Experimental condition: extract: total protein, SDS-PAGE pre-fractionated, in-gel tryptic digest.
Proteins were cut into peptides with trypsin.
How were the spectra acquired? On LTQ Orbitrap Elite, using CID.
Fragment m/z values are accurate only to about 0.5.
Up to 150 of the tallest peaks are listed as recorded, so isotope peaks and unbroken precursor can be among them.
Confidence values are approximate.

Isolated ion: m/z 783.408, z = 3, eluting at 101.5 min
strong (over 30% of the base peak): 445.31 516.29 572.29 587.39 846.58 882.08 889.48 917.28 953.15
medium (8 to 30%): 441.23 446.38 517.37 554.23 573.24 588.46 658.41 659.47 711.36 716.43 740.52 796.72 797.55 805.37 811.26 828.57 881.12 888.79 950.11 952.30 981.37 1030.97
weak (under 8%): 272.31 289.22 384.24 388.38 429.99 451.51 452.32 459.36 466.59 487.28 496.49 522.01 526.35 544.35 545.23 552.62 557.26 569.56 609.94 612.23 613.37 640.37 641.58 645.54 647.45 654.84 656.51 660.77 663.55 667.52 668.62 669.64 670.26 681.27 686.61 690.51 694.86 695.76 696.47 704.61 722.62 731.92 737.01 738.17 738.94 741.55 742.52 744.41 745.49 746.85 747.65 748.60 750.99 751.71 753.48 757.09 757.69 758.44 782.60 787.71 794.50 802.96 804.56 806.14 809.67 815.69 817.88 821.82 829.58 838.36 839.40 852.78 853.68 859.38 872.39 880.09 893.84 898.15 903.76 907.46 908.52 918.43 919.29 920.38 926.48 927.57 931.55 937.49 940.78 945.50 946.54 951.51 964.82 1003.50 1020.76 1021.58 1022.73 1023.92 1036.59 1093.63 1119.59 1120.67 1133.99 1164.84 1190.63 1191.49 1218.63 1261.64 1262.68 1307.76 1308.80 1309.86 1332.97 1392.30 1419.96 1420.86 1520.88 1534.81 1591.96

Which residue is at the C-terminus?
Arginine [R].

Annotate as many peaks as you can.
y2 +NR 289.22, y4 +GV 445.31, y5 +A 516.29, y6 +A 587.39, y7 +A 658.41, y9 +AV 828.57, y10 +V 927.57, y17^2 805.37, y19^2 +PA 889.48, b5 572.29, b14^2 711.36, b15 +V 1520.88, b19^2 917.28, b20^2 +A 952.30, b21^2 +G 981.37, b22^2 +V 1030.97, b4-H2O 441.23, b5-H2O 554.23, b7 or y8-NH3 740.52, b16^2 or y17-NH3^2 796.72, y4 iso1 446.38, y5 iso1 517.37, b5 iso1 573.24, y6 iso1 588.46, y7 iso1 659.47, y9 iso1 829.58

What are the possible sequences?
{"EVDDLPAPGEGEVLVAVAAAGVNR": "firm, 99%"}

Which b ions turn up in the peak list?
b5, b14, b15, b19, b20, b21 and b22.

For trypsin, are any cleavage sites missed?
None present.